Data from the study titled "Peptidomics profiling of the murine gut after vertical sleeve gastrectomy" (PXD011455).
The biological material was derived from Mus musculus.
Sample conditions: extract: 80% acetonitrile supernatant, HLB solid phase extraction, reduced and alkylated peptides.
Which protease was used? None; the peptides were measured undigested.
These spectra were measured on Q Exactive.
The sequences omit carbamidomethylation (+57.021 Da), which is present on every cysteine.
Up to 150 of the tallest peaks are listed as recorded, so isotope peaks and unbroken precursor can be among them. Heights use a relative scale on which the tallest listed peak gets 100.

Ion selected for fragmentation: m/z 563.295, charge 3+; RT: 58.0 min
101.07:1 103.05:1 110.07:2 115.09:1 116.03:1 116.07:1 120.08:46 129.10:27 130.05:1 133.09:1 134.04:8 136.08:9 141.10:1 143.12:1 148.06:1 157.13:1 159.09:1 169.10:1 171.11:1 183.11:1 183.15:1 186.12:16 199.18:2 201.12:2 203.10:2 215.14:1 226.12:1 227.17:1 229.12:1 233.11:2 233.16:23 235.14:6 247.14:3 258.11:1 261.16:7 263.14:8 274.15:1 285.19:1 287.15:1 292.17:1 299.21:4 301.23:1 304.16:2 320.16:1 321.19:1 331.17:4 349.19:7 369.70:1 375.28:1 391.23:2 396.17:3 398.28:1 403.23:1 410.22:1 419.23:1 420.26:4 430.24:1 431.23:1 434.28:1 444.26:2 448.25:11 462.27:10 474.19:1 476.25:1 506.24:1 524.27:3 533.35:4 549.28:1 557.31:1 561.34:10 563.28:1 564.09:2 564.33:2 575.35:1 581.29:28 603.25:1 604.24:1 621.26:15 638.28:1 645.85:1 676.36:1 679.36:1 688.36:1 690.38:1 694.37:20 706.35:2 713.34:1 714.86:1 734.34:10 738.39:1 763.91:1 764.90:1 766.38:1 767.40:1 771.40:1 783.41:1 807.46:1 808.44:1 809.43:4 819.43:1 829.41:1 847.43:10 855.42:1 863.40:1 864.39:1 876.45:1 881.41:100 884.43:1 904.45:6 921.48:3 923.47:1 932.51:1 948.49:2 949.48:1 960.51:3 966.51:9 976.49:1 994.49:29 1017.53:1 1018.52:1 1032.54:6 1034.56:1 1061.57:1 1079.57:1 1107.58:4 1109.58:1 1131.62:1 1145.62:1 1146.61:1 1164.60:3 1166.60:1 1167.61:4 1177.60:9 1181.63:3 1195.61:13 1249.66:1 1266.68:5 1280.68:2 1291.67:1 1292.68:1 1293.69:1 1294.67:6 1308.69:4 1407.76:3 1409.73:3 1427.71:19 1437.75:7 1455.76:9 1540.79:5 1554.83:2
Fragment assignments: 134.04 y1 | 233.11 y2 | 396.17 y3 | 524.27 y4 | 581.29 y5 | 694.37 y6 | 807.46 y7 | 1427.71 y12 | 1540.79 y13 | 261.16 b2 | 679.36 b5 | 766.38 b6 | 881.41 b7 | 994.49 b8 | 1107.58 b9 | 1164.60 b10 | 1455.76 b12 | 1554.83 b13 | 116.03 y1-H2O | 676.36 y6-H2O | 274.15 b4-NH3^2 | 331.17 b5-H2O^2 | 863.40 b7-H2O | 864.39 b7-NH3 | 976.49 b8-H2O | 1437.75 b12-H2O | 233.16 a2 | 738.39 a6 | 143.12 int. LG-CO | 171.11 int. LG | 186.12 int. GK | 199.18 int. IL-CO | 201.12 int. DI-CO | 227.17 int. IL | 229.12 int. DI | 235.14 int. YV-CO | 263.14 int. YV | 292.17 int. KY | 299.21 int. LGK | 349.19 int. GKY | 391.23 int. KYV | 448.25 int. GKYV | 462.27 int. LGKY | 474.19 int. RDSD | 120.08 imm(F) | 136.08 imm(Y)
Top candidate: FLFRDSDILGKYVD [secure]
Modifications: none; Chemical formula: C79H118N18O23; Intensity explained: 64%; From protein: 10 kDa heat shock protein, mitochondrial (Hspe1, Q64433); Location: 89-102; Measured neutral mass: 1686.863 Da; Order not fixed by the main ion series: F3-D5